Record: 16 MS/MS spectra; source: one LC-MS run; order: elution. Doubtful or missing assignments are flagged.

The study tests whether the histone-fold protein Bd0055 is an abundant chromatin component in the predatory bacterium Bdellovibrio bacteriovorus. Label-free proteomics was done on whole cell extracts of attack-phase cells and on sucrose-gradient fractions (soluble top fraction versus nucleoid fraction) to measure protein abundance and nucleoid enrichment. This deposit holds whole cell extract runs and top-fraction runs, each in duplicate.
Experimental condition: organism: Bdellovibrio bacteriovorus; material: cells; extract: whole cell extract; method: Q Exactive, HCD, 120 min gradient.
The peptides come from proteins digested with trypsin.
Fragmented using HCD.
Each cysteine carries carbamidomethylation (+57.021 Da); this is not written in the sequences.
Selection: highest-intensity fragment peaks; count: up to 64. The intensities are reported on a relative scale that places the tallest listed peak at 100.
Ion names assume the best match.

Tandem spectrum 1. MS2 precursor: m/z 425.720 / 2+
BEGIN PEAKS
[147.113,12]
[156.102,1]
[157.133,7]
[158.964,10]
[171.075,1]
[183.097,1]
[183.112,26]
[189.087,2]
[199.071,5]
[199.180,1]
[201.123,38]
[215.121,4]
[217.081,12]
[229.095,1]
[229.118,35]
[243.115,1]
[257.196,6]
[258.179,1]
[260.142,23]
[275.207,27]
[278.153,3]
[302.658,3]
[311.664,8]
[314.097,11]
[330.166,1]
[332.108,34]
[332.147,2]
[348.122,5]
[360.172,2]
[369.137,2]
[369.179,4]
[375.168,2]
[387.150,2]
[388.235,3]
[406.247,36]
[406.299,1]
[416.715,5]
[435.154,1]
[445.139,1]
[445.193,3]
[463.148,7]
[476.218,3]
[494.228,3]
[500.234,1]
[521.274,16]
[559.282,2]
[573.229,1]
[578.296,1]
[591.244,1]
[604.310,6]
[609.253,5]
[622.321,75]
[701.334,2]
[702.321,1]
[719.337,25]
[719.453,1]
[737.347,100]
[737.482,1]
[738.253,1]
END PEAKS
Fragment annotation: 147.113 -> y1+, 275.207 -> y2+, 406.247 -> y3+, 521.274 -> y4+, 622.321 -> y5+, 311.664 -> y5++, 737.347 -> y6+, 369.179 -> y6++, 229.118 -> b2+, 330.166 -> b3+, 445.193 -> b4+, 257.196 -> y2-H2O+, 258.179 -> y2-NH3+, 388.235 -> y3-H2O+, 604.310 -> y5-H2O+, 302.658 -> y5-H2O++, 719.337 -> y6-H2O+, 360.172 -> y6-H2O++, 201.123 -> a2+, 416.715 -> precursor-H2O++, 189.087 -> internal DT-CO, 199.071 -> internal DT-H2O, 217.081 -> internal DT, 260.142 -> internal MK, 314.097 -> internal DTD-H2O, 332.108 -> internal DTD, 348.122 -> internal TDM, 375.168 -> internal DMK, 463.148 -> internal DTDM, 476.218 -> internal TDMK
Candidate peptides:
  LDTDMKK [0.99]
Intensity explained: 85%; Order taken from the database: none

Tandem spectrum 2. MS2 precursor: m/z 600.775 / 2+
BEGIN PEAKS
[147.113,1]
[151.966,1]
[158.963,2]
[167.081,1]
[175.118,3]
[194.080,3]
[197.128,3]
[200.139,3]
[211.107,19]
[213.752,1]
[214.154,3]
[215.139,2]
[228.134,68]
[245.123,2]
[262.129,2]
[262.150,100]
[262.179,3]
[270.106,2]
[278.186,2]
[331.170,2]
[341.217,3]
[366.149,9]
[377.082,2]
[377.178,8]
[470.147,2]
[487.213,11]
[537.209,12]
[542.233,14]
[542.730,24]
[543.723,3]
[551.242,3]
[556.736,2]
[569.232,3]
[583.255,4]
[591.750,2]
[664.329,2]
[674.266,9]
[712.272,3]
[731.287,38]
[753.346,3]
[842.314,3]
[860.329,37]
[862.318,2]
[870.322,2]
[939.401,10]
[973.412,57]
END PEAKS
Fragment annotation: 175.118 -> y1+, 262.150 -> y2+, 377.178 -> y3+, 537.209 -> y4+, 674.266 -> y5+, 731.287 -> y6+, 366.149 -> y6++, 860.329 -> y7+, 973.412 -> y8+, 487.213 -> y8++, 551.242 -> y9++, 228.134 -> b2+, 341.217 -> b3+, 939.401 -> b8+, 245.123 -> y2-NH3+, 842.314 -> y7-H2O+, 542.233 -> y9-H2O++, 542.730 -> y9-NH3++, 211.107 -> b2-NH3+, 200.139 -> a2+, 470.147 -> internal GHCD
Candidate peptides:
  VQIEGHCDSR [0.99]
Intensity explained: 88%; Species: Bdellovibrio bacteriovorus; Order taken from the database: none

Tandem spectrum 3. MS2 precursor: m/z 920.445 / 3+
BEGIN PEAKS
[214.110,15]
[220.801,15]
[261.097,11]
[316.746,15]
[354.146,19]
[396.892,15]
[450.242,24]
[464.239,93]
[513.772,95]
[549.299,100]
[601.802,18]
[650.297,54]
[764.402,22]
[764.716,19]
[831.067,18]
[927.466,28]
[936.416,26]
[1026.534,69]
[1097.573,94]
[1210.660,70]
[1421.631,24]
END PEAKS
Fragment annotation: 650.297 -> y6+, 936.416 -> y9+, 1421.631 -> y13+, 764.402 -> b6+, 927.466 -> b7+, 464.239 -> b7++, 1026.534 -> b8+, 513.772 -> b8++, 1097.573 -> b9+, 549.299 -> b9++, 1210.660 -> b10+
Candidate peptides:
  IHREEVYVAIQDQNQQSATTDADK [0.90]
Intensity explained: 80%; Species: Bdellovibrio bacteriovorus; Order taken from the database: I1-V6, D12-Q15, Q16-A18, T19-K24

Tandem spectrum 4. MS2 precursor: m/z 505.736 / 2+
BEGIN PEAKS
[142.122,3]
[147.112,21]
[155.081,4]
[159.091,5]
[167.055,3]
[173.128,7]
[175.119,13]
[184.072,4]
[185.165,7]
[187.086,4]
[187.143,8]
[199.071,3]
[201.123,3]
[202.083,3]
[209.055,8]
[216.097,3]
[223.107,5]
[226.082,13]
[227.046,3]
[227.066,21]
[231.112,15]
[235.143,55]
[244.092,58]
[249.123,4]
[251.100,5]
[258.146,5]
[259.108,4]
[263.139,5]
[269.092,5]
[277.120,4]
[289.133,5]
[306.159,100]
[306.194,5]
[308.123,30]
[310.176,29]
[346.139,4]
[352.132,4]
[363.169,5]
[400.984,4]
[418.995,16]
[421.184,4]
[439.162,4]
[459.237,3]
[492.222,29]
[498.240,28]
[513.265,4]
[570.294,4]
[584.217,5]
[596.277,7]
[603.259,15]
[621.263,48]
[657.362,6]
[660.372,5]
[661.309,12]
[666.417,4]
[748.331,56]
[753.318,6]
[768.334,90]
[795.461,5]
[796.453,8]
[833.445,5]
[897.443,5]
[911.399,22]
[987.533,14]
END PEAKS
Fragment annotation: 147.112 -> y1+, 310.176 -> y2+, 498.240 -> y4+, 661.309 -> y5+, 748.331 -> y6+, 911.399 -> y7+, 263.139 -> b2+, 235.143 -> a2+, 308.123 -> internal SYG, 352.132 -> internal YGM, 439.162 -> internal SYGM
Candidate peptides:
  VYSYGMYK [0.99]
Intensity explained: 30%; Order taken from the database: G5-M6
Further peaks fit a co-eluting peptide: DQFEADMR (2+, m/z 506.21): 175.119 -> y1+, 244.092 -> b2+, 306.159 -> y2+, 421.184 -> y3+, 492.222 -> y4+, 621.263 -> y5+, 768.334 -> y6+

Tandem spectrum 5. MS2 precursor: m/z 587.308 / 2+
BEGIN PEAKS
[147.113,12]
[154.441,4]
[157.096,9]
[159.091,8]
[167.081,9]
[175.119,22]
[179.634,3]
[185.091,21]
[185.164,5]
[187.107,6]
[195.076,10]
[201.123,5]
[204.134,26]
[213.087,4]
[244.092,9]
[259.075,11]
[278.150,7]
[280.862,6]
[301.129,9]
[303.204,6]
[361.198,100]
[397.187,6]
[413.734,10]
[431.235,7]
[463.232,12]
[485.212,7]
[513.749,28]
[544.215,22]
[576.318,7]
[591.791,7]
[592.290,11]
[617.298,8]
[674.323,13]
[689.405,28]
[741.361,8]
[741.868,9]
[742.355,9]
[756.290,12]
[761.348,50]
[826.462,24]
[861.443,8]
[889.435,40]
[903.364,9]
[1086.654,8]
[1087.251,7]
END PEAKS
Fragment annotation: 147.113 -> y1+, 204.134 -> y2+, 303.204 -> y3+, 463.232 -> y4+, 576.318 -> y5+, 689.405 -> y6+, 826.462 -> y7+, 413.734 -> y7++, 185.091 -> b2+, 485.212 -> b4+, 187.107 -> y2-NH3+, 167.081 -> b2-H2O+, 157.096 -> a2+
Candidate peptides:
  SPYHLLCVGK [0.99]
Intensity explained: 27%; Species: Bdellovibrio bacteriovorus; Order taken from the database: S1-P2
Further peaks fit a co-eluting peptide: HDQYPDFVSGGEQQR (3+, m/z 588.26): 175.119 -> y1+, 431.235 -> y3+, 544.215 -> b4+, 617.298 -> y5+, 674.323 -> y6+, 756.290 -> b6+, 761.348 -> y7+, 903.364 -> b7+

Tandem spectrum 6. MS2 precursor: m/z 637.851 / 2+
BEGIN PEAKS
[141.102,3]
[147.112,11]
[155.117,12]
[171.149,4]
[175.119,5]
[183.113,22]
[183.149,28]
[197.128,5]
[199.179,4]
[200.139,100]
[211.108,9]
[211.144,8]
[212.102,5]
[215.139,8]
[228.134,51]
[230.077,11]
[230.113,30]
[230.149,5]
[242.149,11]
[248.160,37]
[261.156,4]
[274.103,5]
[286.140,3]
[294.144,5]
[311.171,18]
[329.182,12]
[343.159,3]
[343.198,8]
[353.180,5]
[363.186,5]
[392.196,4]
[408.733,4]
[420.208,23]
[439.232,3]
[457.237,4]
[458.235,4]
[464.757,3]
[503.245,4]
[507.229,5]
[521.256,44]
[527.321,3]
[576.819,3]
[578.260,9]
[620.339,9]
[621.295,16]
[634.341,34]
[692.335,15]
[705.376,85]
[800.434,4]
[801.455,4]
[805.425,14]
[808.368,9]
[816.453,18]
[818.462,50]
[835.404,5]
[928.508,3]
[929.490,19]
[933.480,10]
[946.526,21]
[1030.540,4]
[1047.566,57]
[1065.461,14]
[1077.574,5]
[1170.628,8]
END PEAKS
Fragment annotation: 147.112 -> y1+, 248.160 -> y2+, 363.186 -> y3+, 420.208 -> y4+, 521.256 -> y5+, 634.341 -> y6+, 705.376 -> y7+, 818.462 -> y8+, 946.526 -> y9+, 1047.566 -> y10+, 228.134 -> b2+, 329.182 -> b3+, 457.237 -> b4+, 230.149 -> y2-H2O+, 503.245 -> y5-H2O+, 928.508 -> y9-H2O+, 929.490 -> y9-NH3+, 464.757 -> y9-H2O++, 1030.540 -> y10-NH3+, 211.108 -> b2-NH3+, 311.171 -> b3-H2O+, 439.232 -> b4-H2O+, 200.139 -> a2+, 197.128 -> internal LT-H2O, 212.102 -> internal TQ-H2O, 215.139 -> internal LT, 230.113 -> internal TQ, 242.149 -> internal QI, 274.103 -> internal TGD, 343.198 -> internal LTQ
Candidate peptides:
  NLTQIALTGDTK [0.99]
Intensity explained: 71%; Order taken from the database: N1-L2

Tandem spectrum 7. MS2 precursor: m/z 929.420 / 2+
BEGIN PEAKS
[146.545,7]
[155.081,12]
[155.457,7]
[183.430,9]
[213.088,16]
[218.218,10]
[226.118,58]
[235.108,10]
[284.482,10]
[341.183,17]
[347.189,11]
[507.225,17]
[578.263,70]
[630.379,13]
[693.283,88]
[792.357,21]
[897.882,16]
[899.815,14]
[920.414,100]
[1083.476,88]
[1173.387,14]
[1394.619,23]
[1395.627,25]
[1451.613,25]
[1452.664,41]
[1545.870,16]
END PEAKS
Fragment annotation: 347.189 -> y3+, 507.225 -> y4+, 578.263 -> y5+, 693.283 -> y6+, 792.357 -> y7+, 920.414 -> y9+, 1083.476 -> y10+, 1394.619 -> y13+, 155.081 -> b2-H2O+, 226.118 -> b3-H2O+, 213.088 -> internal PD, 235.108 -> internal AY, 1395.627 -> y13+ isotope
Candidate peptides:
  ATAYGPDVYGAVDACAEK [0.90]
Intensity explained: 73%; Species: Bdellovibrio bacteriovorus; Order taken from the database: A1-G5, P6-V8, G10-A11, A16-K18

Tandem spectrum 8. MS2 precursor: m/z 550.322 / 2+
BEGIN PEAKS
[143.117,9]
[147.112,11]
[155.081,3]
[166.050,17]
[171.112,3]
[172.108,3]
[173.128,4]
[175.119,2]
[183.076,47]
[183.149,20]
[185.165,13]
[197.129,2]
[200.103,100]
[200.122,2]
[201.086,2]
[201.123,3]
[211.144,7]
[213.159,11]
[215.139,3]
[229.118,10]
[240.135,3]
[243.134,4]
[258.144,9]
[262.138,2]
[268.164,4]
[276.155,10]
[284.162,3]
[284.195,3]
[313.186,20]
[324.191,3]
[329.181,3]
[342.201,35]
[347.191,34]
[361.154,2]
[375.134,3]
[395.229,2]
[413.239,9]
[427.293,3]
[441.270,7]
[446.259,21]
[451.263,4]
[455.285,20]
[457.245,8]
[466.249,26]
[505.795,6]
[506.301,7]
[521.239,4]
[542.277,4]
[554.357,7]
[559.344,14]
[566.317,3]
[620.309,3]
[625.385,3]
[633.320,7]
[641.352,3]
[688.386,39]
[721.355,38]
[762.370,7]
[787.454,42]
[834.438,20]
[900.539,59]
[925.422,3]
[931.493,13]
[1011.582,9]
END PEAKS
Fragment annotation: 147.112 -> y1+, 276.155 -> y2+, 347.191 -> y3+, 446.259 -> y4+, 559.344 -> y5+, 688.386 -> y6+, 787.454 -> y7+, 900.539 -> y8+, 200.103 -> b2+, 313.186 -> b3+, 258.144 -> y2-H2O+, 329.181 -> y3-H2O+, 505.795 -> y9-H2O++, 183.076 -> b2-NH3+, 395.229 -> b4-NH3+, 172.108 -> a2+, 143.117 -> internal VA-CO, 171.112 -> internal VA, 185.165 -> internal LV-CO, 201.086 -> internal AE, 201.123 -> internal VE-CO, 213.159 -> internal LV, 215.139 -> internal EL-CO, 229.118 -> internal VE, 243.134 -> internal EL, 284.195 -> internal LVA, 324.191 -> internal LVE-H2O, 342.201 -> internal LVE, 413.239 -> internal ELVA, 441.270 -> internal VELV, 455.285 -> internal LVEL, 506.301 -> y9-H2O++ isotope
Candidate peptides:
  AQLVELVAEK [0.99]
Intensity explained: 70%; Order taken from the database: A1-Q2

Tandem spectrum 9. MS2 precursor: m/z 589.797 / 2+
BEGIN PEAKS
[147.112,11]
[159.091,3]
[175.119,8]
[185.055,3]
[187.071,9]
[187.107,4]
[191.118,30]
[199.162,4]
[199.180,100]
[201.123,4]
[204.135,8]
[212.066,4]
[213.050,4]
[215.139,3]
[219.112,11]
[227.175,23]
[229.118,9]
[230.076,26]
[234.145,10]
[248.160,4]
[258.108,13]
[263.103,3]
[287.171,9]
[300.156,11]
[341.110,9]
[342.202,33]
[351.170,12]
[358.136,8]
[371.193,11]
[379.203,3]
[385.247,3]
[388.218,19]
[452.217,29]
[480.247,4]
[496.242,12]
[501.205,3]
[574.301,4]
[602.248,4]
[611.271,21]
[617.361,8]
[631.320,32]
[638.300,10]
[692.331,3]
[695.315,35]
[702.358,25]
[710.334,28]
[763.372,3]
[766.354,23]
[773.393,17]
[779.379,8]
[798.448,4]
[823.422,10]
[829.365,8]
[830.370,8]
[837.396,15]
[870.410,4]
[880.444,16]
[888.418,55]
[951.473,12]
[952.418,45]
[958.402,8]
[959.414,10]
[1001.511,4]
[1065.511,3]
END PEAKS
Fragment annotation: 147.112 -> y1+, 204.135 -> y2+, 351.170 -> y3+, 452.217 -> y4+, 638.300 -> y5+, 695.315 -> y6+, 766.354 -> y7+, 837.396 -> y8+, 952.418 -> y9+, 1065.511 -> y10+, 227.175 -> b2+, 342.202 -> b3+, 187.107 -> y2-NH3+, 287.171 -> y3-CH4SO+, 388.218 -> y4-CH4SO+, 574.301 -> y5-CH4SO+, 631.320 -> y6-CH4SO+, 702.358 -> y7-CH4SO+, 773.393 -> y8-CH4SO+, 888.418 -> y9-CH4SO+, 199.180 -> a2+, 187.071 -> internal DA, 201.123 -> internal LD-CO, 229.118 -> internal LD, 258.108 -> internal DAA, 300.156 -> internal LDA, 371.193 -> internal LDAA, 159.091 -> immonium W
Candidate peptides:
  LLDAAGWTM(ox)GK [0.99]
Intensity explained: 65%; Species: Bdellovibrio bacteriovorus; Order taken from the database: none
Further peaks fit a co-eluting peptide: DNAGIVDFDSK (2+, m/z 590.78): 230.076 -> b2+, 234.145 -> y2+, 358.136 -> b4+, 496.242 -> y4+, 710.334 -> y6+, 823.422 -> y7+, 880.444 -> y8+, 951.473 -> y9+

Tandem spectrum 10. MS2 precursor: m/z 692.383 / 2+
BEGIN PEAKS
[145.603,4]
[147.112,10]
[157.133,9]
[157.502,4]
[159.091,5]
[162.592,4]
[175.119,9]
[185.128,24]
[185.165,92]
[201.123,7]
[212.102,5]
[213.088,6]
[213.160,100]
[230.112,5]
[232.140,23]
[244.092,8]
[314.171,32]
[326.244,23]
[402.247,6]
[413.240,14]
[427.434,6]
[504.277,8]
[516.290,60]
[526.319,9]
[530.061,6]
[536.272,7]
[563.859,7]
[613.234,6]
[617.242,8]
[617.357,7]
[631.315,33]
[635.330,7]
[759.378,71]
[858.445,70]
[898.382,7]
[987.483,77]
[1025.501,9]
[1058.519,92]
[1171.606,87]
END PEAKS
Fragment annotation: 175.119 -> y1+, 232.140 -> y2+, 402.247 -> y4+, 516.290 -> y5+, 631.315 -> y6+, 759.378 -> y7+, 858.445 -> y8+, 987.483 -> y9+, 1058.519 -> y10+, 1171.606 -> y11+, 213.160 -> b2+, 326.244 -> b3+, 526.319 -> b5+, 185.165 -> a2+, 157.133 -> internal LA-CO, 185.128 -> internal LA, 244.092 -> internal QD, 314.171 -> internal LAE, 413.240 -> internal VLAE
Candidate peptides:
  IVLAEVQDNGIGR [0.99]
Intensity explained: 87%; Order taken from the database: I1-V2, G10-I11

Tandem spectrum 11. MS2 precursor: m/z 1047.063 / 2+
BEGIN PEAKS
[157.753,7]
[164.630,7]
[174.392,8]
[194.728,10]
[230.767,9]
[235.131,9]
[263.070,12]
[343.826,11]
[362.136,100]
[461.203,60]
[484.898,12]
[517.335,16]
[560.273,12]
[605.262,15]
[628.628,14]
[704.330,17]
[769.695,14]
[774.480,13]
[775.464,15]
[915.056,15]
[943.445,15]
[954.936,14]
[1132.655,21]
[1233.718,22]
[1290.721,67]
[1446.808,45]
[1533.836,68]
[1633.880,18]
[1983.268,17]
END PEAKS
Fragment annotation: 517.335 -> y5+, 774.480 -> y8+, 1132.655 -> y12+, 1233.718 -> y13+, 1290.721 -> y14+, 1446.808 -> y16+, 1533.836 -> y17+, 362.136 -> b3+, 461.203 -> b4+, 560.273 -> b5+, 704.330 -> b7+, 943.445 -> b10-H2O+, 263.070 -> internal DM(ox)
Candidate peptides:
  VDM(ox)VVSGVGTSGTITGVGTVLK [0.90]
Intensity explained: 71%; Species: Bdellovibrio bacteriovorus; Order taken from the database: V1-M3, S11-I14, T15-V17, G18-K22

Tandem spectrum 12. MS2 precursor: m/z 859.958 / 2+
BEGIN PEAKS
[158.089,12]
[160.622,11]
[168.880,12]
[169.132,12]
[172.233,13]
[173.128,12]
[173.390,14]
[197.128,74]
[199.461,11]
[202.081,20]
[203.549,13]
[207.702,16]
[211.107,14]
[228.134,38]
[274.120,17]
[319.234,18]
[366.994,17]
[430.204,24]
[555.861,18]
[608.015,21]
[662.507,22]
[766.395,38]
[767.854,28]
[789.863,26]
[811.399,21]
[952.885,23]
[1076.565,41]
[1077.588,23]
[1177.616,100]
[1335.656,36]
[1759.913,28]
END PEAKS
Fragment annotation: 1076.565 -> y10+, 1177.616 -> y11+, 228.134 -> b2+, 211.107 -> b2-NH3+
Candidate peptides:
  INSNITGNLNFAAELK [0.60]

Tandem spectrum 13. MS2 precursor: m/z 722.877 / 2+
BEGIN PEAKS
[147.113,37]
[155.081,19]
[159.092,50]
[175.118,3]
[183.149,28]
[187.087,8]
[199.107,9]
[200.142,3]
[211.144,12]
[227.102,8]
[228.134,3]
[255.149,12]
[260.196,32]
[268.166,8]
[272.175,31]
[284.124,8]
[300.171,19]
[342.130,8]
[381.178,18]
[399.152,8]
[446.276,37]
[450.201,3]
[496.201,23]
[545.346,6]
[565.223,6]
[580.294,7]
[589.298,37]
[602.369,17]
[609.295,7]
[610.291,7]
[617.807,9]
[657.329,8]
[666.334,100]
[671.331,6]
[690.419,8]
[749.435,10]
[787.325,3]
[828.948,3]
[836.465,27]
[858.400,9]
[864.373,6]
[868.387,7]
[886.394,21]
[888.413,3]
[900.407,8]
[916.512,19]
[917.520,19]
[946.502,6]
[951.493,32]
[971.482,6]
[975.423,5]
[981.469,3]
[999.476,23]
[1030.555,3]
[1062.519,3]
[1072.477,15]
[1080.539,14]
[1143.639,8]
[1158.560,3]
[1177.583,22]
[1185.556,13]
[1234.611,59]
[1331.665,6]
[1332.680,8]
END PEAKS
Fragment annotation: 147.113 -> y1+, 260.196 -> y2+, 446.276 -> y3+, 545.346 -> y4+, 602.369 -> y5+, 749.435 -> y6+, 836.465 -> y7+, 951.493 -> y8+, 1080.539 -> y9+, 1177.583 -> y10+, 589.298 -> y10++, 1234.611 -> y11+, 617.807 -> y11++, 1331.665 -> y12+, 666.334 -> y12++, 211.144 -> b2+, 268.166 -> b3+, 609.295 -> b6+, 900.407 -> b9+, 999.476 -> b10+, 1185.556 -> b11+, 1062.519 -> y9-H2O+, 580.294 -> y10-H2O++, 657.329 -> y12-H2O++, 981.469 -> b10-H2O+, 183.149 -> a2+, 971.482 -> a10+, 155.081 -> internal PG, 199.107 -> internal PE-CO, 227.102 -> internal PE, 272.175 -> internal WL-CO, 284.124 -> internal GPE, 300.171 -> internal WL, 342.130 -> internal PED, 381.178 -> internal PGPE, 399.152 -> internal GPED, 496.201 -> internal PGPED, 159.092 -> immonium W
Candidate peptides:
  LPGPEDSFGVWLK [0.99]
Intensity explained: 80%; Order taken from the database: none

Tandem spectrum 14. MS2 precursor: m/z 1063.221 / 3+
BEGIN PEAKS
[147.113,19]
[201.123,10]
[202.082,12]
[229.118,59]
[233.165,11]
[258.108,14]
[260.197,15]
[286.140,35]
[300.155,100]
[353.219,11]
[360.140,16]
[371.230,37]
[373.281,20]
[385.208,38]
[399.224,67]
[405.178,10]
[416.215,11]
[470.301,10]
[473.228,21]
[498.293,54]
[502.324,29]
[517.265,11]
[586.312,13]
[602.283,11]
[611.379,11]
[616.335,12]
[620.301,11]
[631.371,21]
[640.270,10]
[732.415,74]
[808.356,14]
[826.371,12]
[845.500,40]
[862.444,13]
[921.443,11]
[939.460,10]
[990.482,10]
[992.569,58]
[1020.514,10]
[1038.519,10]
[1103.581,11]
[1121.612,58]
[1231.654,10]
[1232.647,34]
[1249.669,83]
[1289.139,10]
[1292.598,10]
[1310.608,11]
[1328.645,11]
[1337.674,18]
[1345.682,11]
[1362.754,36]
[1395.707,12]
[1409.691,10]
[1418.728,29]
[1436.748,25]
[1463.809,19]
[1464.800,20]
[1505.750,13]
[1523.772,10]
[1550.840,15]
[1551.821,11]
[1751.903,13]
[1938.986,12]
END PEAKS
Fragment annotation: 147.113 -> y1+, 260.197 -> y2+, 373.281 -> y3+, 502.324 -> y4+, 631.371 -> y5+, 732.415 -> y6+, 845.500 -> y7+, 992.569 -> y8+, 1121.612 -> y9+, 1249.669 -> y10+, 1362.754 -> y11+, 1463.809 -> y12+, 1550.840 -> y13+, 1751.903 -> y15+, 1289.139 -> y23++, 1345.682 -> y24++, 229.118 -> b2+, 300.155 -> b3+, 399.224 -> b4+, 498.293 -> b5+, 611.379 -> b6+, 1337.674 -> b13+, 1436.748 -> b14+, 1523.772 -> b15+, 1938.986 -> b19+, 1231.654 -> y10-H2O+, 616.335 -> y10-H2O++, 1418.728 -> b14-H2O+, 1505.750 -> b15-H2O+, 201.123 -> a2+, 371.230 -> a4+, 470.301 -> a5+, 202.082 -> internal SN, 258.108 -> internal QE, 286.140 -> internal DAV, 360.140 -> internal TEE, 385.208 -> internal DAVV, 405.178 -> internal QEF, 416.215 -> internal NSTI, 473.228 -> internal ITEE, 1464.800 -> y12+ isotope
Candidate peptides:
  IDAVVISTQHADSVSNSTIQEFITEELIK [0.99]
Intensity explained: 81%; Species: Bdellovibrio bacteriovorus; Order taken from the database: I1-D2, S7-S13

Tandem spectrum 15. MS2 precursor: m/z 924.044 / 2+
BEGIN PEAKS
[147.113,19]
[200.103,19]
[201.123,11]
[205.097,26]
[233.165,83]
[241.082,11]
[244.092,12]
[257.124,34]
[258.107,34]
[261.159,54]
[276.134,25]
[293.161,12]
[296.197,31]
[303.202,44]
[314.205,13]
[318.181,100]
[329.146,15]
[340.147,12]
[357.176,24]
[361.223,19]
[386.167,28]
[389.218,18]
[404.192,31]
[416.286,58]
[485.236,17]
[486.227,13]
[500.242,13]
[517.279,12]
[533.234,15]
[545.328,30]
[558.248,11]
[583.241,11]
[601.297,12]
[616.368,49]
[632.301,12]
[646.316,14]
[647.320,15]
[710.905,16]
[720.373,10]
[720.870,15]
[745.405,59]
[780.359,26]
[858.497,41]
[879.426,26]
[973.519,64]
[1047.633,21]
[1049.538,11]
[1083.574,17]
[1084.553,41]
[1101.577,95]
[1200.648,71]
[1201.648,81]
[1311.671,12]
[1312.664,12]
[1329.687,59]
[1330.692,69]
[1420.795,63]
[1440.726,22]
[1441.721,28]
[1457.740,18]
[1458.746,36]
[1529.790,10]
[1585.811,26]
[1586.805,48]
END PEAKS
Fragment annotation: 1047.633 -> y9+, 1420.795 -> y12+, 710.905 -> y12++, 201.123 -> b2+, 314.205 -> b3+, 858.497 -> y15-H2O++, 296.197 -> b3-H2O+
Candidate peptides:
  LSLIPEFPLHDLALLR [0.90]
Intensity explained: 10%; Species: Bdellovibrio bacteriovorus; Order taken from the database: L1-S2, P5-F7, P8-R16
Further peaks fit a co-eluting peptide: IFGAQEVQDIEAELGVK (2+, m/z 923.48): 147.113 -> y1+, 261.159 -> b2+, 303.202 -> y3+, 318.181 -> b3+, 389.218 -> b4+, 416.286 -> y4+, 517.279 -> b5+, 545.328 -> y5+, 616.368 -> y6+, 646.316 -> b6+, 745.405 -> y7+, 973.519 -> y9+, 1101.577 -> y10+, 1200.648 -> y11+, 1329.687 -> y12+, 1457.740 -> y13+, 1585.811 -> y15+

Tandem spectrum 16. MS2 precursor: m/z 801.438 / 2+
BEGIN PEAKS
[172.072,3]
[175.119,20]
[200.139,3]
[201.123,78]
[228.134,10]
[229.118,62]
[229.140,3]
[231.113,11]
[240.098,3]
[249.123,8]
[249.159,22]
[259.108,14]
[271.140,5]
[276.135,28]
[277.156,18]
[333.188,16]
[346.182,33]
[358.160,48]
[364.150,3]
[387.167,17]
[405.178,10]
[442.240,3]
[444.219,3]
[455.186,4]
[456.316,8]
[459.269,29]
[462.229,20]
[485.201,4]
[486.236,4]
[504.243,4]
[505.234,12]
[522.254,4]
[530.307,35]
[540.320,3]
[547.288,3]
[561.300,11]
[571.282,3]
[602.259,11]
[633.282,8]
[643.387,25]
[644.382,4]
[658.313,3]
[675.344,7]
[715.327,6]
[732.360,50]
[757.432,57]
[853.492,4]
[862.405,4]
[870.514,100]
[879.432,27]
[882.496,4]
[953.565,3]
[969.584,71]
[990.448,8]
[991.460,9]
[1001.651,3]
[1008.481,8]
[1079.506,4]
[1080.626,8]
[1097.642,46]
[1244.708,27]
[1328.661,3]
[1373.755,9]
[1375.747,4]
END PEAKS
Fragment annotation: 175.119 -> y1+, 346.182 -> y3+, 459.269 -> y4+, 530.307 -> y5+, 643.387 -> y6+, 757.432 -> y7+, 870.514 -> y8+, 969.584 -> y9+, 1097.642 -> y10+, 1244.708 -> y11+, 1373.755 -> y12+, 229.118 -> b2+, 358.160 -> b3+, 505.234 -> b4+, 633.282 -> b5+, 732.360 -> b6+, 442.240 -> y4-NH3+, 853.492 -> y8-NH3+, 1080.626 -> y10-NH3+, 715.327 -> b6-NH3+, 201.123 -> a2+, 172.072 -> internal GN, 200.139 -> internal QV-CO, 228.134 -> internal QV, 276.135 -> internal FQ, 387.167 -> internal EFQ-H2O, 405.178 -> internal EFQ, 504.243 -> internal EFQV, 229.140 -> internal QV isotope
Candidate peptides:
  DIEFQVLNLALGNR [0.99]
Intensity explained: 75%; Species: Bdellovibrio bacteriovorus; Order taken from the database: D1-I2, G12-N13